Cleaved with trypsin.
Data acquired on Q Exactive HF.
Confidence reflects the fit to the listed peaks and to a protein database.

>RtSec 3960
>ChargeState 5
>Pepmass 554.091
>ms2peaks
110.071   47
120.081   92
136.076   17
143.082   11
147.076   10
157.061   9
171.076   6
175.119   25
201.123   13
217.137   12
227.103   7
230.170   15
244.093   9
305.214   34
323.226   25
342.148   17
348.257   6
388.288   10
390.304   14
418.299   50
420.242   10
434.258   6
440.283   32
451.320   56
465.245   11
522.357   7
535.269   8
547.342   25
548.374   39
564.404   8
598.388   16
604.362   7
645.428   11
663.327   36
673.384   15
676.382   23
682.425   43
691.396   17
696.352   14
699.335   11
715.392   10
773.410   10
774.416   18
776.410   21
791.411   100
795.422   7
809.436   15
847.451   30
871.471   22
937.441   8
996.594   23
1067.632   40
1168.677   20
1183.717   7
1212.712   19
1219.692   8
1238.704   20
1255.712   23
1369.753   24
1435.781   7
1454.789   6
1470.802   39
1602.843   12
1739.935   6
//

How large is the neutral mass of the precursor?
2765.419 Da, where the mass equals 5 times (m/z − 1.00728).

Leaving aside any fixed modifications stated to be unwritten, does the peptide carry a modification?
Yes, the peptide bears a TMTpro tag on the N-terminus.

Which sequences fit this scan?
[TMTpro]-LEEDISSSMTNSTAASRPPVTLR
How sure: 99%

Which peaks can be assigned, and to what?
175.119 y1 | 682.425 y6 | 996.594 y9 | 1067.632 y10 | 1168.677 y11 | 1255.712 y12 | 1369.753 y13 | 1470.802 y14 | 418.299 b1 | 547.342 b2 | 676.382 b3 | 791.411 b4 | 390.304 a1 | 305.214 whole tag

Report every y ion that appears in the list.
y1, y6, y9, y10, y11, y12, y13 and y14.

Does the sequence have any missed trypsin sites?
Zero missed sites.

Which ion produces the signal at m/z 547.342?
The ion at m/z 547.342 is b2, corresponding to the first 2 residues (LE), charge 1+.